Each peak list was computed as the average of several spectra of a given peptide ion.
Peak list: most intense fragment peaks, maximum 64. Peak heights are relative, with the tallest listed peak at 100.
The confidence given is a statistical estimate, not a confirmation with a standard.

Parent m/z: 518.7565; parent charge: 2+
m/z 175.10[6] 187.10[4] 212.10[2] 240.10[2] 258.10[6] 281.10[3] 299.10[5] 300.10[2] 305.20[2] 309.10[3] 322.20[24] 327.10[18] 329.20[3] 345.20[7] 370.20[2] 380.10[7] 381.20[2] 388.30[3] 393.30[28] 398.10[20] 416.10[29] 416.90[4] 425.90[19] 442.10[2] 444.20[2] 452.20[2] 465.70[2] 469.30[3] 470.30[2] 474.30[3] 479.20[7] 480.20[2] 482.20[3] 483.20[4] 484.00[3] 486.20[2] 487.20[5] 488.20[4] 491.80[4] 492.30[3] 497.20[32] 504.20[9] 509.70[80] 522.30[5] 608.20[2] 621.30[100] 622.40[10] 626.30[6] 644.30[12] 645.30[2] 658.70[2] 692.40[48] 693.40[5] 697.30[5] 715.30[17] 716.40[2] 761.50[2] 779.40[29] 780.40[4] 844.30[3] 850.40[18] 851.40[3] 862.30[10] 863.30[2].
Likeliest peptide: ADASAVEAFR
Certainty: near certain
Calculated monoisotopic mass: 1035.4985 Da | Explained intensity: 87% | Bond coverage: 9 of 9 | Source protein: Phosphoglycerate kinase (pgk1, O60101) | Protein positions: 140-149 | Species: Schizosaccharomyces pombe
Assignments:
175.10: y1
322.20: y2
393.30: y3
522.30: y4
621.30: y5
692.40: y6
779.40: y7
850.40: y8
425.90: y8++
483.20: y9++
187.10: b2
258.10: b3
345.20: b4
416.10: b5
644.30: b7
715.30: b8
862.30: b9
305.20: y2-NH3
504.20: y4-H2O
240.10: b3-H2O
327.10: b4-H2O
398.10: b5-H2O
497.20: b6-H2O
626.30: b7-H2O
697.30: b8-H2O
844.30: b9-H2O
487.20: a6
509.70: p-H2O++
622.40: y5 isotope
645.30: b7 isotope
693.40: y6 isotope
716.40: b8 isotope
780.40: y7 isotope
851.40: y8 isotope
863.30: b9 isotope

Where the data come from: The sample was prepared from Schizosaccharomyces pombe. Fragmentation = CID. Fragment m/z values are accurate only to about 0.5.